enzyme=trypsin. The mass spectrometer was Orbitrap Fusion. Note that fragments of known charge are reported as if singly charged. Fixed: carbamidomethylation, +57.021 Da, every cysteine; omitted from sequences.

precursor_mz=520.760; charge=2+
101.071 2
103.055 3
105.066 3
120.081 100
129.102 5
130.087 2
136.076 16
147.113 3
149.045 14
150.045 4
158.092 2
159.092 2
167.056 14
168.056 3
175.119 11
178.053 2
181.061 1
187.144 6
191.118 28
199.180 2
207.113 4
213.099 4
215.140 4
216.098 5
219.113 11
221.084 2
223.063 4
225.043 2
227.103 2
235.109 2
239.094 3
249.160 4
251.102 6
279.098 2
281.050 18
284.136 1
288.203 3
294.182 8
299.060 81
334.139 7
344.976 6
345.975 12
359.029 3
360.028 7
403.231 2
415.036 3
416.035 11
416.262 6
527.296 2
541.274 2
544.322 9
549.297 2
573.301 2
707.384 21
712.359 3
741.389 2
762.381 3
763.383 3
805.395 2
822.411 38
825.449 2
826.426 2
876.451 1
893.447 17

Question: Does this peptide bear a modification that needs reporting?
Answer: No, none to report.

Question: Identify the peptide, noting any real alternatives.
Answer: FADYQQIR
Confidence: near certain

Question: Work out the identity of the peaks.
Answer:
mz,ion
101.071,Imm-Q
120.081,Imm-F
136.076,Imm-Y
158.092,y1-NH3
175.119,y1
191.118,a2
219.113,b2
251.102,int DY-CO
279.098,int DY
288.203,y2
334.139,b3
416.262,y3
527.296,y4-NH3
544.322,y4
707.384,y5
822.411,y6
893.447,y7

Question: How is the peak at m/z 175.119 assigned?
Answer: Ion y1 is the peak at m/z 175.119: the last residue (R), charge 1+.

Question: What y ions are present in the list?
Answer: y1, y2, y3, y4, y5, y6 and y7.

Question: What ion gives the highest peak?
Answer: The peak at m/z 120.081 is the ion Imm-F, which here means the immonium ion of phenylalanine.

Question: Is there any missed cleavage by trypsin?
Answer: No.